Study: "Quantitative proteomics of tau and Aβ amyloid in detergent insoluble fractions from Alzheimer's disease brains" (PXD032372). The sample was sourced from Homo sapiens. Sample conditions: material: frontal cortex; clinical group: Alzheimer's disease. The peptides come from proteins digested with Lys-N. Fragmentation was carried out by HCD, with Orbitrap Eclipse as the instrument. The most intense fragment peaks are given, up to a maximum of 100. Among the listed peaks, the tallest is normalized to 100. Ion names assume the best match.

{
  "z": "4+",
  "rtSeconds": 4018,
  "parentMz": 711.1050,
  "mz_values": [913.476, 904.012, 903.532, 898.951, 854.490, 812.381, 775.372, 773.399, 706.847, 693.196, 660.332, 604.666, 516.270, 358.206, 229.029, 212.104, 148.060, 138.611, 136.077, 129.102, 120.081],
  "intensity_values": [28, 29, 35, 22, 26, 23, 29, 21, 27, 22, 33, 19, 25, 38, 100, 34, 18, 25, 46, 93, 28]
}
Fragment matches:
358.206  y3 +PNK
660.332  y6 +SSQ
775.372  y7 +D
812.381  b7
773.399  b13^2
129.102  y1-H2O
706.847  prec-NH3^4
120.081  imm F
136.077  imm Y
Call: KFC[Carbamidomethyl]GTFAILHVRDVTTGYDSSQPNK
Reliability: uncertain, 60%